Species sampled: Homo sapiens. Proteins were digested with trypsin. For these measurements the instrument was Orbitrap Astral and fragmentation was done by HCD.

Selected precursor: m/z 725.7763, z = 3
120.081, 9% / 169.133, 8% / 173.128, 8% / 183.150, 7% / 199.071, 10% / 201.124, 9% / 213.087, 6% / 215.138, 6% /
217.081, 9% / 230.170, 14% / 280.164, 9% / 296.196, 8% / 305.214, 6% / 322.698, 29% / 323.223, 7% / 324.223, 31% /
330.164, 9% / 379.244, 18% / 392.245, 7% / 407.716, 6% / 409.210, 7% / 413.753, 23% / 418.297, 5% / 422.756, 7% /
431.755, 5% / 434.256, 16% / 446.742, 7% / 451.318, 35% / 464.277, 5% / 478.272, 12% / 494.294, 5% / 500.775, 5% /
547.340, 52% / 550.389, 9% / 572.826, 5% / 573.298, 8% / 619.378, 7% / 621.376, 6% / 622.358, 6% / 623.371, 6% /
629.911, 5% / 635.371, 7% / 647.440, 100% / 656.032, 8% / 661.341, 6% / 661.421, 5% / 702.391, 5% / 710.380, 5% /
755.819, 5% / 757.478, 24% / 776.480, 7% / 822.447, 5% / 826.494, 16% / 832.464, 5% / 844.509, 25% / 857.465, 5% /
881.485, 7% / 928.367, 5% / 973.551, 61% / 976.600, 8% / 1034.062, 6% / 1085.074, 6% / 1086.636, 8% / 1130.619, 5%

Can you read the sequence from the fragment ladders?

The neutral mass calculated from the precursor m/z 725.7763 and charge 3+ is 2174.307 Da.

y series | from C-terminus | start H2O + H+ (19.018):
y1 451.318: +432.300 = K(+304.21)
y2 550.389: +99.071 = V
y3 647.440: +97.051 = P
y4 776.480: +129.040 = E
y6 976.600: +200.120 = a gap that could be L/I + S, or T + V
Mass difference, last y ion to MH+: 1198.71 = an unread stretch

b ions read from the N-terminal end; the starting point is a proton (1.007):
b1 434.256: +433.249 = E with the terminal +304.21
b2 547.340: +113.084 = L/I
b4 757.478: +210.138 = a gap that could be L/I + P
b5 844.509: +87.031 = S
b6 973.551: +129.042 = E
b7 1086.636: +113.085 = L/I

Across the two ladders, b 1086.636 to the complement of y 976.600: 113.09 = L/I

The steps fix [TMTpro]-EL{210.138}SELL{200.120}EPVK[TMTpro], where a mass stands for residues that they leave open. Leu and Ile weigh the same, so both are written L.

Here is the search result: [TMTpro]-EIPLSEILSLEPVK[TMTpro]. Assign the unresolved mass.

PL accounts for the 210.138 gap (calc. 210.137).
SL accounts for the 200.120 gap (calc. 200.116).
Total: 2174.306 Da calculated, 2174.307 Da from the precursor.

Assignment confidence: 99%
Identified fragments:
451.318 y1
550.389 y2
647.440 y3
324.223 y3(2+)
776.480 y4
976.600 y6
434.256 b1
547.340 b2
757.478 b4
844.509 b5
973.551 b6
1086.636 b7
826.494 b5-H2O
173.128 internal LS-CO
199.071 internal SE-H2O
201.124 internal LS
217.081 internal SE
330.164 internal LSE
305.214 cleaved tag